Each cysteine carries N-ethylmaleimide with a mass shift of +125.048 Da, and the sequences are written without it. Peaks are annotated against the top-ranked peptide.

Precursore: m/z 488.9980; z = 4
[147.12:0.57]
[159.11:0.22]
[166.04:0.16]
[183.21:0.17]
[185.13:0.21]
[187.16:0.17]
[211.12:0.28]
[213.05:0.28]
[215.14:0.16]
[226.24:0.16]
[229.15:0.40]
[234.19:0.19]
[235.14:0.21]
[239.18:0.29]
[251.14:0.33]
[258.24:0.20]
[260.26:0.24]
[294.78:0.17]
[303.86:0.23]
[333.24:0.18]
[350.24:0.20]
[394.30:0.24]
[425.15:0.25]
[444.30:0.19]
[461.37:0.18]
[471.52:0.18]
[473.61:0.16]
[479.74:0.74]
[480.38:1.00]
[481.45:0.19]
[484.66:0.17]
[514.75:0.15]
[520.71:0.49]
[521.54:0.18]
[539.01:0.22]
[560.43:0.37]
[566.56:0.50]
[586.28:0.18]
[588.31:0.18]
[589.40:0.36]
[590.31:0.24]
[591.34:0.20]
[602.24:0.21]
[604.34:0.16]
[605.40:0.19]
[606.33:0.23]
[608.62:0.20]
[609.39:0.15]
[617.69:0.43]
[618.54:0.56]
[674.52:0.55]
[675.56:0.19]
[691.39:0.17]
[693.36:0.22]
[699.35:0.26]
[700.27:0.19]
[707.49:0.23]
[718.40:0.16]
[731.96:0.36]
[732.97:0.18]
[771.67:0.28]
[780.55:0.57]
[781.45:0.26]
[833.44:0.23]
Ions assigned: 147.12 = y1, 159.11 = immonium W, 229.15 = a2, 239.18 = b2-H2O, 303.86 = b5++, 333.24 = y2, 394.30 = b3, 461.37 = y3, 484.66 = precursor-H2O++++, 520.71 = y13+++, 539.01 = y8++, 566.56 = y14+++, 588.31 = b5-H2O, 589.40 = y9++, 606.33 = b5, 617.69 = y10++, 618.54 = b11++, 674.52 = y11++, 718.40 = y5, 731.96 = y12++, 780.55 = y13++, 833.44 = y6
Proposed peptides:
1. [Acetyl]-TLHPDLGTDKDKEQWK, likely
Measured neutral mass: 1951.963 Da

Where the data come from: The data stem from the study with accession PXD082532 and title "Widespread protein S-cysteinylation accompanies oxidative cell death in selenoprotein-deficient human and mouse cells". The study's record names Homo sapiens and Mus musculus. In situ TCA precipitation, lysis with NEM thiol blocking, acetone re-precipitation, in-gel trypsin digestion; C18 nanoLC 130-min gradient, Orbitrap Fusion Lumos with FAIMS (-40/-55/-70 V), DDA with HCD and ion-trap MS2. Experimental condition: extract: in-gel tryptic digest. The protease here was trypsin. The instrument was Orbitrap Fusion Lumos, and the fragmentation method was HCD. Fragment masses are of low resolution, good to about 0.5 m/z.